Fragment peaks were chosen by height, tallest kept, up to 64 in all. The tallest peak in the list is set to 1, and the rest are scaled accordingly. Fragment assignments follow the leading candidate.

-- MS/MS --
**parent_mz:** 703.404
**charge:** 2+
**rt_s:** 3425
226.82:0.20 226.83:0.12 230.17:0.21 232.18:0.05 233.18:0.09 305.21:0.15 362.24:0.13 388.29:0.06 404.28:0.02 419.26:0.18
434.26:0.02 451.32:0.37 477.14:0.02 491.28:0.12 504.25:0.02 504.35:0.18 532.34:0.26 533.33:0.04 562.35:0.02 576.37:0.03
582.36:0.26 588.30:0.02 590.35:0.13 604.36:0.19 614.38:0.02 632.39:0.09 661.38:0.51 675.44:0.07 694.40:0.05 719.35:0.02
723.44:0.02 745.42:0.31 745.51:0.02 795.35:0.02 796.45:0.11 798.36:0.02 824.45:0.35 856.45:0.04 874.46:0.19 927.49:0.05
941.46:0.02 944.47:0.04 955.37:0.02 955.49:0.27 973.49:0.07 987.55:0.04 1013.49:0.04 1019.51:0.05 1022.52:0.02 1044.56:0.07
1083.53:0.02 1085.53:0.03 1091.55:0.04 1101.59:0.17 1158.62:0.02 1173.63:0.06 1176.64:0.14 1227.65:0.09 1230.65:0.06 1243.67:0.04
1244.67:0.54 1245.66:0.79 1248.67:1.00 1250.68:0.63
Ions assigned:
whole tag: 305.21
b1: 362.24
b2: 419.26
y1: 451.32
a3: 504.35
b3: 532.34
y2: 582.36
b4: 661.38
precursor-H2O^2: 694.40
y3: 745.42
a5: 796.45
b5: 824.45
y4-H2O: 856.45
y4: 874.46
a6: 927.49
b6: 955.49
y5: 987.55
y6: 1044.56
Best hit: [TMTpro]-GGIEYMK[TMTpro] (99%)
Molecular formula: C51[13C]14H106N10[15N]4O17S
Matched intensity: 39%
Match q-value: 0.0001
Taxon: Bdellovibrio bacteriovorus
Precursor neutral mass: 1404.793 Da
Residues the ladder does not order: none

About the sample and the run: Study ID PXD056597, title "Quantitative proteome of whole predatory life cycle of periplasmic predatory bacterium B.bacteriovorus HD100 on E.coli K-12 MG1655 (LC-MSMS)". Sample from Bdellovibrio bacteriovorus HD100. Sample details: strain: HD100 and K-12 MG1655; material: cell pellet; genotype: wild type; medium: Ca/HEPES buffer. Proteins were cut into peptides with trypsin. The data come from Orbitrap Fusion Lumos.